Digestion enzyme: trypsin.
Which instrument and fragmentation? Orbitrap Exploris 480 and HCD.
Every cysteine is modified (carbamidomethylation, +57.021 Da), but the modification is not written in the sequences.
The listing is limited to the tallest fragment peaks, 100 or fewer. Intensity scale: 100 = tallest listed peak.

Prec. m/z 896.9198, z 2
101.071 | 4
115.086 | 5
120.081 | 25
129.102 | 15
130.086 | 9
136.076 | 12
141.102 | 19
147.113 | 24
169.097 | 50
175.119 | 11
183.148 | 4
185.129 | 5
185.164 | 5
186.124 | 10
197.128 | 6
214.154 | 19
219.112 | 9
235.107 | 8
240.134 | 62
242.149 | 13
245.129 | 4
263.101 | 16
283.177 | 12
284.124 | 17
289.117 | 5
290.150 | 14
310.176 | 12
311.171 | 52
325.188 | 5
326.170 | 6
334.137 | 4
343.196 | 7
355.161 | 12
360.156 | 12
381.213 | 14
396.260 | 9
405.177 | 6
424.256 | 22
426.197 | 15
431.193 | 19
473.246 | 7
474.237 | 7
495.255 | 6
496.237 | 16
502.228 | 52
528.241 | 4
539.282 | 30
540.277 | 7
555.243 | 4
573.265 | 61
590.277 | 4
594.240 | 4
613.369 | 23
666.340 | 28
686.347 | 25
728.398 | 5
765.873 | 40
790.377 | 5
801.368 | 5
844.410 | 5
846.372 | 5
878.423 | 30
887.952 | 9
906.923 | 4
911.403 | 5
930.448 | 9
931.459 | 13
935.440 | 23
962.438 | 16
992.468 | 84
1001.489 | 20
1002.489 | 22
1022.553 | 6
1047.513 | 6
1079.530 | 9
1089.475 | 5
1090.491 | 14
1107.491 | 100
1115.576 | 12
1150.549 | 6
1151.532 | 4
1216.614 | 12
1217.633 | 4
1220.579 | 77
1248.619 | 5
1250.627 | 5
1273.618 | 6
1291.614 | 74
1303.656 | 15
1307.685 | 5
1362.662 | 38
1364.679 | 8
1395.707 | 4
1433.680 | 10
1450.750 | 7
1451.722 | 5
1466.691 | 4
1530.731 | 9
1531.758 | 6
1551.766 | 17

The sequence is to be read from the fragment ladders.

Precursor (2+) at m/z 896.9198: neutral mass 1791.825 Da.

y-ion series, C-terminus onward, starting at 19.018 (water plus a proton):
y1 147.113: +128.095 = K
y2 310.176: +163.063 = Y
y3 381.213: +71.037 = A
y4 496.237: +115.024 = D
y6 666.340: +170.103 = a gap consistent with A + V, or G + L/I
y8 878.423: +212.083 = a gap consistent with D + P
y9 935.440: +57.017 = G
y10 992.468: +57.028 = G
y11 1107.491: +115.023 = D
y12 1220.579: +113.088 = L/I
y13 1291.614: +71.035 = A
y14 1362.662: +71.048 = A
y15 1433.680: +71.018 = A
y16 1530.731: +97.051 = P
The gap from the last y ion to the whole peptide (MH+) is 262.10, which corresponds to a gap consistent with D + F

b ions: N-terminus first, starting mass one proton (1.007):
b2 263.101: +262.094 = a gap consistent with D + F, or M + M
b3 360.156: +97.055 = P
b4 431.193: +71.037 = A
b5 502.228: +71.035 = A
b6 573.265: +71.037 = A
b7 686.347: +113.082 = L/I
b8 801.368: +115.021 = D

What the steps support is <262.094>PAAALDGG<212.083><170.103>DAYK; they leave the rest open. L = Leu or Ile.

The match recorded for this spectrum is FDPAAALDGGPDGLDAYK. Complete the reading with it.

262.094 Da is FD, whose residues add up to 262.095.
212.083 Da is PD, whose residues add up to 212.080.
170.103 Da is GL, whose residues add up to 170.106.
Whole peptide: calculated 1791.832 Da, measured 1791.825.

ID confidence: confident
Annotated peaks: immonium F at 120.081, y1-H2O at 129.102, y1-NH3 at 130.086, immonium Y at 136.076, PA-CO internal at 141.102, y1 at 147.113, PA internal at 169.097, AL internal at 185.129, a2 at 235.107, PAA internal at 240.134, b2 at 263.101, DPA internal at 284.124, y2 at 310.176, PAAA internal at 311.171, DPAA internal at 355.161, b3 at 360.156, y3 at 381.213, PAAAL internal at 424.256, b4 at 431.193, y4 at 496.237, b5 at 502.228, PAAALD internal at 539.282, b6 at 573.265, y6 at 666.340, b7 at 686.347, y16²⁺ at 765.873, b8 at 801.368, y8 at 878.423, y9 at 935.440, y10 at 992.468, y11-H2O at 1089.475, y11 at 1107.491, y12 at 1220.579, y13-H2O at 1273.618, y13 at 1291.614, y14 at 1362.662, y15 at 1433.680, y16 at 1530.731